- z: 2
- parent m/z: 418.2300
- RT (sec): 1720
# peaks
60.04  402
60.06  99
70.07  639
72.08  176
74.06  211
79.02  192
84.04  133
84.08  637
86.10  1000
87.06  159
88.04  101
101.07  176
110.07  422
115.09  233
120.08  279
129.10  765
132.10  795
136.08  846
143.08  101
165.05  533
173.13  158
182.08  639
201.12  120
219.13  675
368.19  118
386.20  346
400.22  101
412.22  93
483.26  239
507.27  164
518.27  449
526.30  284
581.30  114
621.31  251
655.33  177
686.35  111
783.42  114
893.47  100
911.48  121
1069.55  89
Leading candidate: GAKASTTSL - moderate, 70%; or none of these - very weak, 30%
Precursor neutral mass: 834.445 Da
Ions assigned: imm L/I 86.10; y1 132.10; y2 219.13; imm K-NH3 84.08; imm S 60.04; imm T 74.06; a2 101.07; y2-H2O 201.12; b8-H2O 686.35

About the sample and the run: Species listed for the study: Homo sapiens and Human immunodeficiency virus 1. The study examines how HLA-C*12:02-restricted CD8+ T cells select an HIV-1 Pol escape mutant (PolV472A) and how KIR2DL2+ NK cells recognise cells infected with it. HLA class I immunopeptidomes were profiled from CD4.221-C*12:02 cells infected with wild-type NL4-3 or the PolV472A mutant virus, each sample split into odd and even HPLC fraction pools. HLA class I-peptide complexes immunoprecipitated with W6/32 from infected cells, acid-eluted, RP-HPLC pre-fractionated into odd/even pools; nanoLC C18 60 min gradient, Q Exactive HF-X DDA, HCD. Recorded for this sample: strain: CD4.221-C*12:02; material: B lymphoblastoid cells; treatment: HIV-1 NL4-3 PolV472A infection; genotype: virus Pol V472A mutant; time: 3 days post infection; extract: HLA class I peptides (W6/32 immunoprecipitation); fraction: even fraction pool. Protease: none.